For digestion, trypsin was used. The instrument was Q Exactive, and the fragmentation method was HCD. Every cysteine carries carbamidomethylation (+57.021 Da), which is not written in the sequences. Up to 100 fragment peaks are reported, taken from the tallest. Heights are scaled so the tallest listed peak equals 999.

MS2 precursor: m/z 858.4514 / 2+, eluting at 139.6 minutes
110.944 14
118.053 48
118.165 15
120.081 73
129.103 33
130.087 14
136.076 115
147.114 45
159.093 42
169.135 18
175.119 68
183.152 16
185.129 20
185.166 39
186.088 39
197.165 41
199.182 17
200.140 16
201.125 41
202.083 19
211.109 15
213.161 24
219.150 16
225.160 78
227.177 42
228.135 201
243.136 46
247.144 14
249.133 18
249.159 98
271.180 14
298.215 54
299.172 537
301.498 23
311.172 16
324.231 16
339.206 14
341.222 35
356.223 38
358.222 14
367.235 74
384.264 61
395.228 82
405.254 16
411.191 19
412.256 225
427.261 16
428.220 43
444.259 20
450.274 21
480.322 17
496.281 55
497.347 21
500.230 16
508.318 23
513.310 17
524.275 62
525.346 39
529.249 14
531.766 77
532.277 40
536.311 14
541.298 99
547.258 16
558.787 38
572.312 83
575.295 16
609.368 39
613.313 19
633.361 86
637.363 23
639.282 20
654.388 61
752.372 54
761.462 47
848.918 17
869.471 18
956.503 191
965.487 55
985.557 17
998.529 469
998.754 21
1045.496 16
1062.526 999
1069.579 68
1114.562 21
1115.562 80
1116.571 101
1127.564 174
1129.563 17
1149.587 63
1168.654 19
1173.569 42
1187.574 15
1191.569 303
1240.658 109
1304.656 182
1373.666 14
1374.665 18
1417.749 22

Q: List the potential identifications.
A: LNALLEPGGVLTM[Oxidation]SER
How sure: confident
Runners-up: none close

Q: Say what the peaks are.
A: 175.119 y1 | 185.129 internal AL | 185.166 internal VL-CO | 186.088 internal NA | 199.182 internal LL-CO | 200.140 a2 | 211.109 b2-NH3 | 213.161 internal VL | 227.177 internal LL | 228.135 b2 | 243.136 internal LE | 271.180 a3 | 298.215 internal ALL | 299.172 b3 | 311.172 internal PGGV | 384.264 a4 | 395.228 b4-NH3 | 412.256 b4 | 497.347 a5 | 508.318 b5-NH3 | 525.346 b5 | 531.766 y10++ | 637.363 b6-NH3 | 639.282 y5 | 654.388 b6 | 752.372 y6 | 965.487 y9 | 998.529 y10-CH4SO | 1045.496 y10-NH3 | 1062.526 y10 | 1173.569 y11-H2O | 1191.569 y11 | 1240.658 y12-CH4SO | 1304.656 y12 | 1417.749 y13

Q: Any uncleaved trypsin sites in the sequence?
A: The peptide contains none.